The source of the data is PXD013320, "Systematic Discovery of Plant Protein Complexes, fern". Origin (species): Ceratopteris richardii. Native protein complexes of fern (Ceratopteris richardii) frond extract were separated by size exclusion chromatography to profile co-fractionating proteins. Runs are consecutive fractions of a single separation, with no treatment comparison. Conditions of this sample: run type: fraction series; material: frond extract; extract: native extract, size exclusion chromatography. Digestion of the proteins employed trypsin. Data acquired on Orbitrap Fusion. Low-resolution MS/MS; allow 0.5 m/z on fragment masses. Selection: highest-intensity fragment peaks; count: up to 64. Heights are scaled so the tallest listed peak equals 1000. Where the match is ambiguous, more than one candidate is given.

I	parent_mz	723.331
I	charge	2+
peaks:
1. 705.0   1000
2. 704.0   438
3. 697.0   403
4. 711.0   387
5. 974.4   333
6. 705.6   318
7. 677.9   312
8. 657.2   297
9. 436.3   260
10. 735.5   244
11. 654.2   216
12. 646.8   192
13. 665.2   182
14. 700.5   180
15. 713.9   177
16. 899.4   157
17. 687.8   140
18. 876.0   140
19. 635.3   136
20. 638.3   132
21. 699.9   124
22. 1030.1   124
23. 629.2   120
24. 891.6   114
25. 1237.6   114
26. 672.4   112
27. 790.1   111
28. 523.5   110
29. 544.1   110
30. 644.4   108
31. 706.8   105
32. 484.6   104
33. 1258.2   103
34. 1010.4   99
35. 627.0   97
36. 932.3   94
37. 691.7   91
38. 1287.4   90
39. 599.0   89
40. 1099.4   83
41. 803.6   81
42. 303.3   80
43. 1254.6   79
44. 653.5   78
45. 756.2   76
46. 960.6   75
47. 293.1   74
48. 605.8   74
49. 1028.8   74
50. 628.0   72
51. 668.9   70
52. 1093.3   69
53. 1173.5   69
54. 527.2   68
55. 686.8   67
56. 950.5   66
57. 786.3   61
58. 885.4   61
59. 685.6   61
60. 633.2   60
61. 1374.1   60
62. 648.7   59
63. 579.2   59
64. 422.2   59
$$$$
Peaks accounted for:
436.3: y3
899.4: y8
638.3: y5
644.4: y12(2+)
1010.4: b11
1287.4: y12
1099.4: y10
1254.6: b13-NH3
Suggested sequence: SASTAESSSTTFNR - 0.90
Mods: none | Intensity explained: 11% | Bond coverage: 5 of 13 | Protein: Protein kinase domain-containing protein (KP509_35G036400, A0A8T2QFY9) | Protein's organism: Ceratopteris richardii | Order taken from the database: S1-A2, S3-T4, A5-E6, F12-R14